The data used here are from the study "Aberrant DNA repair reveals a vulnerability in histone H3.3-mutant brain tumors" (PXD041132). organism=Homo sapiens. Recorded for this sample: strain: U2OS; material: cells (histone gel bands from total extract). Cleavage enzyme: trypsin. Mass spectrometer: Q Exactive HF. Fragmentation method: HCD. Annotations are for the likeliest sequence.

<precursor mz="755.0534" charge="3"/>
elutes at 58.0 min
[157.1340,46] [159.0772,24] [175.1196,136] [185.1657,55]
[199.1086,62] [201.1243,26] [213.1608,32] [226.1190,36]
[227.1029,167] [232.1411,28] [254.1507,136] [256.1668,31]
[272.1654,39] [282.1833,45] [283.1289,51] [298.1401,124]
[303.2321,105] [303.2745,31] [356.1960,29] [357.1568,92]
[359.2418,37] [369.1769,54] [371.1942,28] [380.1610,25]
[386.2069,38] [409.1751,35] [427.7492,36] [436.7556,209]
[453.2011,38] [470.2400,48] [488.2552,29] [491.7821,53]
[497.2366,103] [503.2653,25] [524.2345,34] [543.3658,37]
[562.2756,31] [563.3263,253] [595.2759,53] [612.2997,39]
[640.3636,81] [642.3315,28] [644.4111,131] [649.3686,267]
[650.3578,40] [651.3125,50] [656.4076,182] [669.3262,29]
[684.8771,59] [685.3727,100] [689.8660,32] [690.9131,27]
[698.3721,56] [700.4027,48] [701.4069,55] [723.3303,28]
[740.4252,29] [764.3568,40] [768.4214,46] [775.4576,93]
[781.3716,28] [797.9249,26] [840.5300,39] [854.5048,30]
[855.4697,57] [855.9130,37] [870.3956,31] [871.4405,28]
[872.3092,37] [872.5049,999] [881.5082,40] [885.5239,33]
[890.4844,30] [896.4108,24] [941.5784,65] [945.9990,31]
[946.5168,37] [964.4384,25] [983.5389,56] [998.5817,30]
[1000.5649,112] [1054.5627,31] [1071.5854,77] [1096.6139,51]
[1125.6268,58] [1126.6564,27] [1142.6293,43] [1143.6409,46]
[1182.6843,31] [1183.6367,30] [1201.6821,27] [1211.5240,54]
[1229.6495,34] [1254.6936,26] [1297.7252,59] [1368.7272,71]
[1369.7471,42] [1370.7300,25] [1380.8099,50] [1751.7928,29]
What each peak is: 175.12 [y1]; 359.24 [y2]; 543.37 [y3]; 644.41 [y4]; 775.46 [y5]; 872.50 [y6]; 436.76 [y6²⁺]; 1000.56 [y7]; 1071.59 [y8]; 1142.63 [y9]; 1368.73 [y11]; 684.88 [y11²⁺]; 797.92 [y13²⁺]; 871.44 [y14²⁺]; 159.08 [b2]; 272.17 [b3]; 669.33 [b6]; 854.50 [y6-H2O]; 855.47 [y6-NH3]; 427.75 [y6-H2O²⁺]; 983.54 [y7-NH3]; 491.78 [y7-H2O²⁺]; 1054.56 [y8-NH3]; 1125.63 [y9-NH3]; 254.15 [b3-H2O]; 651.31 [b6-H2O]; 199.11 [int. PE-CO]; 201.12 [int. SL]; 226.12 [int. QP]; 227.10 [int. PE]; 298.14 [int. PEA]; 369.18 [int. PEAA]; 453.20 [int. PEPE]; 497.24 [int. PEAAQ]; 524.23 [int. PEPEA]; 595.28 [int. PEPEAA]; 1143.64 [y9+i]
Possible sequences:
  ASLYSFPEPEAAQPMTK[+56.0262]K[+56.0262]R (very likely, 90%)
Modified residues: propionylation on K17 and propionylation on K18
Calculated mass: 2262.1355 Da
Mass error: +1.3 ppm
Share of listed intensity explained: 52%
Backbone bonds with an ion: 14 of 18
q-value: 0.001
Stretches of unproven order: A1-S2, Y4-S5, P7-E8, P9-E10